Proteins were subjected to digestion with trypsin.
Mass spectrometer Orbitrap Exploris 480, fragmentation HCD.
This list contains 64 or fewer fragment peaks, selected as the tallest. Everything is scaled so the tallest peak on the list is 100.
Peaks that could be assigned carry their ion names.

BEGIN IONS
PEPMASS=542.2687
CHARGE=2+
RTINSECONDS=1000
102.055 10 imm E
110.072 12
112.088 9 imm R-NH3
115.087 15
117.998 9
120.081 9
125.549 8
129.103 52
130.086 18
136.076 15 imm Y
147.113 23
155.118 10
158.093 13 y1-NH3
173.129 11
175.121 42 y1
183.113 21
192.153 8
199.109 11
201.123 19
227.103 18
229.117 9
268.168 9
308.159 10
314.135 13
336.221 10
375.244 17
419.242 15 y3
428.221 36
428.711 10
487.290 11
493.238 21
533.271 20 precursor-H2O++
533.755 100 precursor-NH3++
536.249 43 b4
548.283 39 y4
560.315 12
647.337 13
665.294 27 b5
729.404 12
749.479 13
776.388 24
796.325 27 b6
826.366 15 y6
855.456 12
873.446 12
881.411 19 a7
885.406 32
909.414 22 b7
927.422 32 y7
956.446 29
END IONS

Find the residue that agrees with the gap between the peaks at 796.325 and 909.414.
Spacing 113.089 -> leucine or isoleucine (L/I), residue mass 113.084.

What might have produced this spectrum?
RTYDEMLR
How sure: firm

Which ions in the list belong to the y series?
y1, y3, y4, y6 and y7.

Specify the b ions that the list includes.
b4, b5, b6 and b7.

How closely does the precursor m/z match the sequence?
The expected m/z is 542.2662, making the error +4.6 ppm.

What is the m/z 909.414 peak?
The ion at m/z 909.414 is b7, corresponding to the first 7 residues (RTYDEML), charge 1+.